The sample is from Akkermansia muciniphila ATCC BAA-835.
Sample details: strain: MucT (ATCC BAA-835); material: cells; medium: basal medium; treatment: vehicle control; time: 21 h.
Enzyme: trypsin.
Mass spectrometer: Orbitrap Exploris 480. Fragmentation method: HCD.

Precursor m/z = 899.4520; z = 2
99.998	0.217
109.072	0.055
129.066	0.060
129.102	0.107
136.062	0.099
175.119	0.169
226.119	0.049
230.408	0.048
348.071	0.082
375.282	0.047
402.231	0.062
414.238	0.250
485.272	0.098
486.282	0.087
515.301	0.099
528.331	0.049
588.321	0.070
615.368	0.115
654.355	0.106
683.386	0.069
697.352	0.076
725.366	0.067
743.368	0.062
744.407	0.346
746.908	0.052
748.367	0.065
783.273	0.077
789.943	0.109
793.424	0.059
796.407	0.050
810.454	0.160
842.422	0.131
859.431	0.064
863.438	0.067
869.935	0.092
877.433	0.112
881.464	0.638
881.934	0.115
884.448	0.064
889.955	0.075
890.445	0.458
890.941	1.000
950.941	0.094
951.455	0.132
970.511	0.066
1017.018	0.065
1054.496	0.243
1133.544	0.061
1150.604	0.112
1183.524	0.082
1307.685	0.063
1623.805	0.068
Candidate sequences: {"SSQMTLYKDEQGRVR": 0.90}
Calculated monoisotopic mass: 1796.8839 Da | Mass error: +3.1 ppm | Bond coverage: 5 of 14 | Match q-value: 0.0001 | Protein: Alpha-galactosidase (Amuc_0855, B2UQF3) | Protein positions: 12-26 | Protein's organism: Akkermansia muciniphila | Observed mass: 1796.889 Da | Stretches of unproven order: S1-L6, Y7-K8, Q11-V14
Peaks accounted for:
y1 175.119
y8-H2O(2+) 485.272
y5 615.368
y6 744.407
y7-NH3 842.422
y7 859.431
precursor-H2O(2+) 890.445
precursor-NH3(2+) 890.941
y8-NH3 970.511
b9 1054.496
y9 1150.604
b10 1183.524
b14 1623.805